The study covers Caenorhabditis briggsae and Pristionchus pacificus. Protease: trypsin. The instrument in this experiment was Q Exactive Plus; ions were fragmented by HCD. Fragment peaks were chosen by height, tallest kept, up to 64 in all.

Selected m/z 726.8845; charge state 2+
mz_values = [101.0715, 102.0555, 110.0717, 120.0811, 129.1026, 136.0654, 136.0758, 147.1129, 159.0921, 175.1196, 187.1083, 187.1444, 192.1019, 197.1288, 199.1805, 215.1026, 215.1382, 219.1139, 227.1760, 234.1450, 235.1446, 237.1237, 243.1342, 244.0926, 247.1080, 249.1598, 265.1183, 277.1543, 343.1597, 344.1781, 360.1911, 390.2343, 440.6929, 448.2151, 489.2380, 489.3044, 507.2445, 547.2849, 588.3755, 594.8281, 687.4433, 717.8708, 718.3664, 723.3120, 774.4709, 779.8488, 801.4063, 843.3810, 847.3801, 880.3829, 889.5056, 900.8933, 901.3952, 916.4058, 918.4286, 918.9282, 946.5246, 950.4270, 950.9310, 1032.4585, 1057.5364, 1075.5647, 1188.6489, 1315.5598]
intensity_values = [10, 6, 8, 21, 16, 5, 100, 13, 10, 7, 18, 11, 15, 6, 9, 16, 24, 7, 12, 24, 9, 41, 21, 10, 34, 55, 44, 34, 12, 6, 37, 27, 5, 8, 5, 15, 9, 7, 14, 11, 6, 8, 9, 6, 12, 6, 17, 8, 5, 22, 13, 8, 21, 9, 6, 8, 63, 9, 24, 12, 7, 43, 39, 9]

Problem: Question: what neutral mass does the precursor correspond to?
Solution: 1451.754 Da, obtained as 2 × (m/z − 1.00728).

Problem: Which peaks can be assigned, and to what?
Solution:
m/z 147.1129: y1 +K
m/z 234.1450: y2 +S
m/z 390.2343: y4 +GV
m/z 489.3044: y5 +V
m/z 588.3755: y6 +V
m/z 687.4433: y7 +V
m/z 774.4709: y8 +S
m/z 889.5056: y9 +D
m/z 946.5246: y10 +G
m/z 1075.5647: y11 +E
m/z 1188.6489: y12 +L
m/z 594.8281: y12++
m/z 265.1183: b2 +YT
m/z 507.2445: b4 +LE
m/z 129.1026: y1-H2O
m/z 247.1080: b2-H2O
m/z 360.1911: b3-H2O
m/z 489.2380: b4-H2O
m/z 847.3801: b8-H2O
m/z 237.1237: a2
m/z 717.8708: prec-H2O++
m/z 718.3664: prec-NH3++
m/z 187.1083: internal-SV
m/z 187.1444: internal-TL-CO
m/z 197.1288: internal-TL-H2O
m/z 215.1382: internal-TL
m/z 243.1342: internal-LE
m/z 102.0555: imm. E
m/z 136.0758: imm. Y

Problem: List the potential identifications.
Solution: YTLEGDSVVVGVSK
Est. probability: 0.99

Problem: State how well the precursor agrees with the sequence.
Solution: Calculated m/z 726.8827 implies an error of +2.5 ppm.

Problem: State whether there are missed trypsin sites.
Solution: Missed cleavages: none.

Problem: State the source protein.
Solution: ABC transporter ATP-binding protein (WBGene00115900, A0A8R1YJA7, Pristionchus pacificus), residues 704 to 717.